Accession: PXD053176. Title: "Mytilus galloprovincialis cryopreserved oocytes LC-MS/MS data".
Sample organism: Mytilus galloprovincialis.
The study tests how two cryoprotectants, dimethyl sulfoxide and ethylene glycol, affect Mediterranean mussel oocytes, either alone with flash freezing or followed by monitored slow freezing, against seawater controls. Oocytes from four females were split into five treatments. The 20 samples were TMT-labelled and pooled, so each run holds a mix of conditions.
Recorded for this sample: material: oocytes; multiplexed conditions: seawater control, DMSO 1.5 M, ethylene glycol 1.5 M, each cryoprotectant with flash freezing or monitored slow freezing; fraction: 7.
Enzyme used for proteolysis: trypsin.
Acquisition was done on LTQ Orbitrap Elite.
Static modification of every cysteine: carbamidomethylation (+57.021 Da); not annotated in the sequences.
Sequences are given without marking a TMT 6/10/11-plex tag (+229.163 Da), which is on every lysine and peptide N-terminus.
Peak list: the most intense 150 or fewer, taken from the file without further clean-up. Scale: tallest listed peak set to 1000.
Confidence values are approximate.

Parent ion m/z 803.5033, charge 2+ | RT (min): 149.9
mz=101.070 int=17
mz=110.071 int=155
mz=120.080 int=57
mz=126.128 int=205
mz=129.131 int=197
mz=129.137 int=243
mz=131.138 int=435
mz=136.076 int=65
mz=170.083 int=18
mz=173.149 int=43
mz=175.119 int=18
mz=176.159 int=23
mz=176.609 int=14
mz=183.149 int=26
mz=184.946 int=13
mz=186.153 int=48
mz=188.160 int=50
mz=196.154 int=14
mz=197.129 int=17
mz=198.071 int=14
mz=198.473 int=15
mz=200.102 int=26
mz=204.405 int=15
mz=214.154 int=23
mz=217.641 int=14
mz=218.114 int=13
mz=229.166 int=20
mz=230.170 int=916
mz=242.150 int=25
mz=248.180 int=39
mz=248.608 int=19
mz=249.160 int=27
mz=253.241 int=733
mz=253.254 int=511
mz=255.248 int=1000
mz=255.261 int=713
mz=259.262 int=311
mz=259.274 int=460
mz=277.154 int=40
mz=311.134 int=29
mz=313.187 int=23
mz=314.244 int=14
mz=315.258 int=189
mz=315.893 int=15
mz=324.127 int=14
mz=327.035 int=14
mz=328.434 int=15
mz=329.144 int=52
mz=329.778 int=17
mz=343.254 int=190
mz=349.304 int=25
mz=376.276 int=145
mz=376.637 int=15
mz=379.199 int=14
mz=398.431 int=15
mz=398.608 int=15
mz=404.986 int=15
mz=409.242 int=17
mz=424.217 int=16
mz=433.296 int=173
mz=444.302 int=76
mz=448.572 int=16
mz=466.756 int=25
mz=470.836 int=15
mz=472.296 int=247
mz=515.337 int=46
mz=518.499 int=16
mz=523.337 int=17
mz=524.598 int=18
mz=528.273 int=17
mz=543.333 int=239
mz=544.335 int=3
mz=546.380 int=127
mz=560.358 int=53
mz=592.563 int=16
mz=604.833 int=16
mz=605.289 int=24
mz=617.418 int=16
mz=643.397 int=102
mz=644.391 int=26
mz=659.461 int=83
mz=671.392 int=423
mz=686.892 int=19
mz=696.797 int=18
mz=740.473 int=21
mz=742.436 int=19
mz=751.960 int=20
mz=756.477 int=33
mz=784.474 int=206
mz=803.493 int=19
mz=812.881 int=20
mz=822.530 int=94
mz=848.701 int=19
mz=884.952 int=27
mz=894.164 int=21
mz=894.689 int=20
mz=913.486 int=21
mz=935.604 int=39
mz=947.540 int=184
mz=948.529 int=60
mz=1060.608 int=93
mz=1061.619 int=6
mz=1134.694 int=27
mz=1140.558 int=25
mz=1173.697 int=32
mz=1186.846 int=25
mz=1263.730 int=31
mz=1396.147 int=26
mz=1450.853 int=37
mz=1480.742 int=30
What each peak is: 101.070: Q immonium | 126.128: tag reporter | 129.131: tag reporter | 129.137: tag reporter | 131.138: tag reporter | 136.076: Y immonium | 230.170: whole tag | 311.134: int. EAQ-H2O | 313.187: int. AQI | 315.258: a1 | 329.144: int. EAQ | 343.254: b1 | 376.276: y1 | 433.296: y2 | 444.302: a2 | 472.296: b2 | 515.337: a3 | 543.333: b3 | 544.335: b3 iso1 | 546.380: y3 | 643.397: a4 | 659.461: y4 | 671.392: b4 | 756.477: a5 | 784.474: b5 | 822.530: y5 | 935.604: y6 | 947.540: b6 | 1060.608: b7 | 1061.619: b7 iso1 | 1134.694: y8 | 1173.697: b8 | 1263.730: y9
Sequence: IEAQIYLLGK (prob. 0.99)
Modified residues: only the fixed ones
Bonds covered: 9 of 9
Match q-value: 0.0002
Measured neutral mass: 1604.992 Da
Residues whose order the peaks leave open: none